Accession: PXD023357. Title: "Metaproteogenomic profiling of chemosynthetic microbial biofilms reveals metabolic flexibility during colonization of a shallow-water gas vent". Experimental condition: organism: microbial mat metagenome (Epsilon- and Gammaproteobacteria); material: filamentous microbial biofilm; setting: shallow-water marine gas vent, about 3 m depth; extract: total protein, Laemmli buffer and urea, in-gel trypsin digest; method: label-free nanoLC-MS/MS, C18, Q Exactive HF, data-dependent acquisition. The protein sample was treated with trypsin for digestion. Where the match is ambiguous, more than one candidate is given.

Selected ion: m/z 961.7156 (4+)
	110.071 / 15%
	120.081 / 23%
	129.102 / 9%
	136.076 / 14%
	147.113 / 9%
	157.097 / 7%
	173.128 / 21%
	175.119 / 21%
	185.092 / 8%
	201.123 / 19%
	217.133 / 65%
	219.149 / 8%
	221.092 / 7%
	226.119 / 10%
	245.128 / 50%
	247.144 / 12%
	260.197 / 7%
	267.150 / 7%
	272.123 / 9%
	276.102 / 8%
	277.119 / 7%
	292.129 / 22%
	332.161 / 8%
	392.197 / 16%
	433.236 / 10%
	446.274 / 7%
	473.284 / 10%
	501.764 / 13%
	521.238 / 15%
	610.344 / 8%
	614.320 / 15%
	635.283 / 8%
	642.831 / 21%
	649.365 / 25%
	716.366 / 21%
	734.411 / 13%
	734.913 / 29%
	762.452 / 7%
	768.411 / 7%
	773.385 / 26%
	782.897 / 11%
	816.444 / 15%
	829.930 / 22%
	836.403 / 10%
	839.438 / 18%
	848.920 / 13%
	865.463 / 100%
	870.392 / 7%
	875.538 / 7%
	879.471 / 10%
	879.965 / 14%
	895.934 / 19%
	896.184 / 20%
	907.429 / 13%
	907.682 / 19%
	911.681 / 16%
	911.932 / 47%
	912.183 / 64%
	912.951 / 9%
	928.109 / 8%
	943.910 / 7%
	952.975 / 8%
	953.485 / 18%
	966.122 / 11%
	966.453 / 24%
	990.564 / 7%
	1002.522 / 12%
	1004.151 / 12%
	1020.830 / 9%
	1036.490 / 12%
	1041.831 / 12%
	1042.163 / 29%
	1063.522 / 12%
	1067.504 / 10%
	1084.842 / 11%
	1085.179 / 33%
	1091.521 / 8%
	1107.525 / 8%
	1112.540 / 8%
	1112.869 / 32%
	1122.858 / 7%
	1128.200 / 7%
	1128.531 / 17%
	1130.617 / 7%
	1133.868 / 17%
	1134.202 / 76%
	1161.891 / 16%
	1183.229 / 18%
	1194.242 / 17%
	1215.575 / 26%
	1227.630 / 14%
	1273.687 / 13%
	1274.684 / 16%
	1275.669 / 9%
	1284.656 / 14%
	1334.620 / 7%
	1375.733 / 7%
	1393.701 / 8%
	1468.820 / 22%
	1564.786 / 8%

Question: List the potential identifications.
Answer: LSPFFENLNFERDDNTM(ox)VINFGPQHPSAHGQLR (prob. 99%)

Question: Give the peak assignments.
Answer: H immonium 110.071 | F immonium 120.081 | a2 173.128 | y1 175.119 | b2 201.123 | internal SPF 332.161 | internal PFF 392.197 | y8 2+ 433.236 | y4 473.284 | y9 2+ 501.764 | internal PFFE 521.238 | y5 610.344 | y11 2+ 614.320 | internal PFFEN 635.283 | y12 2+ 642.831 | y13 2+ 716.366 | y7 768.411 | y14 2+ 773.385 | y15 2+ 829.930 | y8 865.463 | y16 2+ 879.471 | y16 2+ M+1 879.965 | y31 4+ 911.681 | y31 4+ M+1 911.932 | y31 4+ M+2 912.183 | y24 3+ 928.109 | y17 2+ 952.975 | y25 3+ 966.122 | y25 3+ M+1 966.453 | y9 1002.522 | y27 3+ 1041.831 | y27 3+ M+1 1042.163 | y28 3+ 1084.842 | y28 3+ M+1 1085.179 | y29 3+ 1133.868 | y11 1227.630 | y12 1284.656